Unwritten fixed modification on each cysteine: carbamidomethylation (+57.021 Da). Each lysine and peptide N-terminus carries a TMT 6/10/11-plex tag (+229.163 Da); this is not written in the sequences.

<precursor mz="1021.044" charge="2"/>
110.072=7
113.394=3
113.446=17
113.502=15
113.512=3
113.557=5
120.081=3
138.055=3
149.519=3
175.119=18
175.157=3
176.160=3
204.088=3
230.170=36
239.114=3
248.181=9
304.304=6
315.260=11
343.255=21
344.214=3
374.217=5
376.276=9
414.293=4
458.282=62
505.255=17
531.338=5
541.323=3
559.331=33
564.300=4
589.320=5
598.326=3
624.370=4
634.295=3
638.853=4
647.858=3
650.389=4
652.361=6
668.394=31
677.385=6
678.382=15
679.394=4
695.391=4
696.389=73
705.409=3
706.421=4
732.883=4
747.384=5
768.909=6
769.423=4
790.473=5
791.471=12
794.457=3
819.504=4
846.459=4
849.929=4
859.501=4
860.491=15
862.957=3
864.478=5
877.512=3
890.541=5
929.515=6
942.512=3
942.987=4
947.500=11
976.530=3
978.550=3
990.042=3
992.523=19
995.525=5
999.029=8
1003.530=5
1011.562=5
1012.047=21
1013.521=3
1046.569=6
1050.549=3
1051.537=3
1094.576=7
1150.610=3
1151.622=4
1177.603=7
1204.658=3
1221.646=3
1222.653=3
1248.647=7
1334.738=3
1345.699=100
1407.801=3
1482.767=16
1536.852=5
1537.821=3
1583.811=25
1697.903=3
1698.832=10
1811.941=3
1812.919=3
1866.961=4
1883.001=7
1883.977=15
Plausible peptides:
#1 LDTHPAMVTVLEMGAAR (99%)
Modifications: only the fixed ones
Explained intensity: 67%
Bond coverage: 15 of 16
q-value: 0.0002
From protein: Heat shock protein 75 kDa, mitochondrial (Trap1, Q5XHZ0)
Residues: 605-621
Organism: Rattus norvegicus
Neutral mass: 2040.073 Da
Fragment annotation: {"y1": 175.119, "y4": 374.217, "y5": 505.255, "y6": 634.295, "y7": 747.384, "y8": 846.459, "y9": 947.500, "y10": 1046.569, "y11": 1177.603, "y12": 1248.647, "y13": 1345.699, "y14": 1482.767, "y15": 1583.811, "y16": 1698.832, "y16++": 849.929, "b1": 343.255, "b2": 458.282, "b3": 559.331, "b4": 696.389, "b6": 864.478, "b7": 995.525, "b8": 1094.576, "b9++": 598.326, "b10++": 647.858, "b11": 1407.801, "b12": 1536.852, "b12++": 768.909, "b14++": 862.957, "b16": 1866.961, "y14-H2O++": 732.883, "b3-H2O": 541.323, "b4-H2O": 678.382, "b9-H2O++": 589.320, "b10-H2O++": 638.853, "b11-H2O++": 695.391, "a1": 315.260, "a3": 531.338, "a4": 668.394, "prec-H2O++": 1012.047, "int TH": 239.114, "imm(H)": 110.072, "tag ion": 230.170}

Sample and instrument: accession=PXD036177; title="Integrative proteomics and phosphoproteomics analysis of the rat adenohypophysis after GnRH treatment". This one is from Rattus norvegicus. Recorded for this sample: material: adenohypophysis; multiplexed conditions: negative control and GnRH (gonadorelin) treated. The digest was prepared with trypsin. Instrument = Q Exactive HF; fragmentation = HCD.